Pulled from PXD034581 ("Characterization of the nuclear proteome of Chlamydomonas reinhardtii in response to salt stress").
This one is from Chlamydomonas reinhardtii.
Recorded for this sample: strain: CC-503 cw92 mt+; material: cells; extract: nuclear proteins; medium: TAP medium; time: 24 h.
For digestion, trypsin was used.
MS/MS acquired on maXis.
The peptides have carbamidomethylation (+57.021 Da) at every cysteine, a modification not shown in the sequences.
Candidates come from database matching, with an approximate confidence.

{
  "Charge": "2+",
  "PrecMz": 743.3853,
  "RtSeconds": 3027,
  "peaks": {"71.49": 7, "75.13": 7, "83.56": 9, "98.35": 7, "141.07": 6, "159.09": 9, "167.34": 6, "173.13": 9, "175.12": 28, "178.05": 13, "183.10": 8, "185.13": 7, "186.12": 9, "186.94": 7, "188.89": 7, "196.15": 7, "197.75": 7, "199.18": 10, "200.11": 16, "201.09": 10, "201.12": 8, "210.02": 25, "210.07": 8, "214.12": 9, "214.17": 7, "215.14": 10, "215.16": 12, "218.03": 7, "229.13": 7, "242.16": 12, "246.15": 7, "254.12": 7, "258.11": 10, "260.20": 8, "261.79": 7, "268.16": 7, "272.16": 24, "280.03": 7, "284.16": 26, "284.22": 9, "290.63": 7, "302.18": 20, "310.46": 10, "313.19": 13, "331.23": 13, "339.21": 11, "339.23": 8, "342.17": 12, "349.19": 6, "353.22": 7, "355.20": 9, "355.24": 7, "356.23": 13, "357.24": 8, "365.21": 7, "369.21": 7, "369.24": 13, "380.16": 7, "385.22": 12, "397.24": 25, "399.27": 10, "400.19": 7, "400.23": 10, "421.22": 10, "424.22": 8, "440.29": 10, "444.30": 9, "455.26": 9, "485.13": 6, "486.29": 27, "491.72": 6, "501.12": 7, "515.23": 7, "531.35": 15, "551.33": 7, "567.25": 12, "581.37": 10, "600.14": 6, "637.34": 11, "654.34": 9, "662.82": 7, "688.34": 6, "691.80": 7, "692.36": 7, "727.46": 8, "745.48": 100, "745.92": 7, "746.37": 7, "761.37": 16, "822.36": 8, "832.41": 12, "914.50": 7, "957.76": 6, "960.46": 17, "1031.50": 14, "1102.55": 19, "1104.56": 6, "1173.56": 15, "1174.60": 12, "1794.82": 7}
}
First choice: AAGLAAAQAVAESEAR (near certain, 99%)
Precursor mass error: -1.5 ppm | Bonds covered: 9 of 15 | Taxon: Chlamydomonas reinhardtii
Peak annotations:
- y1, 175.12
- b3, 200.11
- y2-NH3, 229.13
- y2, 246.15
- b4, 313.19
- b6, 455.26
- b8-NH3, 637.34
- b8, 654.34
- y7, 761.37
- y8, 832.41
- y9, 960.46
- y10, 1031.50
- y11, 1102.55
- y12, 1173.56